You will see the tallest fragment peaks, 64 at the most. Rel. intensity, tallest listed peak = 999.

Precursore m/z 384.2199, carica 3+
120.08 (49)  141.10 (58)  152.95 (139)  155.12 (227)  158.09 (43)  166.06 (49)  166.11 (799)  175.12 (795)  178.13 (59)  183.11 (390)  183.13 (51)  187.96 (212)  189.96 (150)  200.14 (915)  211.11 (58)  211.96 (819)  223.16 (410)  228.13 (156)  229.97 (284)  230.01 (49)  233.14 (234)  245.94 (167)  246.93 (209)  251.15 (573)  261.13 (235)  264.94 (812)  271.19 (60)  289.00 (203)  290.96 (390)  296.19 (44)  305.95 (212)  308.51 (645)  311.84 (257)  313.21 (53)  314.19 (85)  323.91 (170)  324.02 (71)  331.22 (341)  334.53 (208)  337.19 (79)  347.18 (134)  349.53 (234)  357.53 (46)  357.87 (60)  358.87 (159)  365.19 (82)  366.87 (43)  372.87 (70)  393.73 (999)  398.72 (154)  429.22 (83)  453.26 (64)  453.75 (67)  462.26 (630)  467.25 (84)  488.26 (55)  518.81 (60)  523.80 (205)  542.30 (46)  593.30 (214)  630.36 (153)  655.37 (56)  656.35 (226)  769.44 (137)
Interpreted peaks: y1-NH3+ at 158.09, y2++ at 166.11, y1+ at 175.12, a2+ at 200.14, b2-NH3+ at 211.11, b2+ at 228.13, y7+++ at 308.51, y2-H2O+ at 313.21, y2-NH3+ at 314.19, y2+ at 331.22, y5++ at 337.19, b3-H2O+ at 347.18, b3+ at 365.19, y6++ at 393.73, y3-NH3+ at 429.22, y7-H2O++ at 453.26, y7-NH3++ at 453.75, y7++ at 462.26, y8++ at 518.81, y4-NH3+ at 542.30, y5-H2O+ at 655.37, y5-NH3+ at 656.35, y6-NH3+ at 769.44
Putative peptide: NLHLNIDRR
Confidence: 99%
Mods: none
Chemical formula: C48H83N19O14
Intensity explained: 44%
Cleavages seen: 6 of 8
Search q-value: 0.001
Species: Plasmodium falciparum
Stretches of unproven order: N5-D7

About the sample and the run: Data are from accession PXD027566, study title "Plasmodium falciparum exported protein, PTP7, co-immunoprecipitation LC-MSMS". The sample was sourced from Plasmodium falciparum 3D7. Sample details: material: infected red blood cells, mid-trophozoite stage; genotype: PTP7-GFP endogenous tag; treatment: GFP-Trap pull-down of PTP7-GFP; time: mid-trophozoite stage; medium: RPMI 1640 with human serum and AlbuMAX II, human red blood cells; extract: co-immunoprecipitation eluate (GFP-Trap). The digest was prepared with trypsin. Instrument: Q Exactive HF.